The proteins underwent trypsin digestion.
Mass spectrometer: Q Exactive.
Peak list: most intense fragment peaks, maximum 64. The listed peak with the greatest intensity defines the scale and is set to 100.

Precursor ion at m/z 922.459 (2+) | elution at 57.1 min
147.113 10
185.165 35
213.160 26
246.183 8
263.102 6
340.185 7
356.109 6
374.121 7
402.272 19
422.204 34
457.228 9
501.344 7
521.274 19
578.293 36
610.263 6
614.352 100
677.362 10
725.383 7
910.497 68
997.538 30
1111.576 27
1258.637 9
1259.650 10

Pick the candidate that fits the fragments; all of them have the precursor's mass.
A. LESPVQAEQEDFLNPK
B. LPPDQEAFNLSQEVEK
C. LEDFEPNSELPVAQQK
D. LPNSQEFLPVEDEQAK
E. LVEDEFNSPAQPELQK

E. Compare the matched b and y ions: 2 for A, 1 for B, 1 for C, 1 for D and 8 for E.

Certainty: 99%
Fragment matches: y5 = 614.352; y8 = 910.497; a2 = 185.165; y9 = 997.538; y10 = 1111.576; b2 = 213.160; y1 = 147.113; y11 13C = 1259.650; y11 = 1258.637; b4 = 457.228; EDE internal = 374.121; y6-NH3 = 725.383; PEL internal = 340.185; EDE-H2O internal = 356.109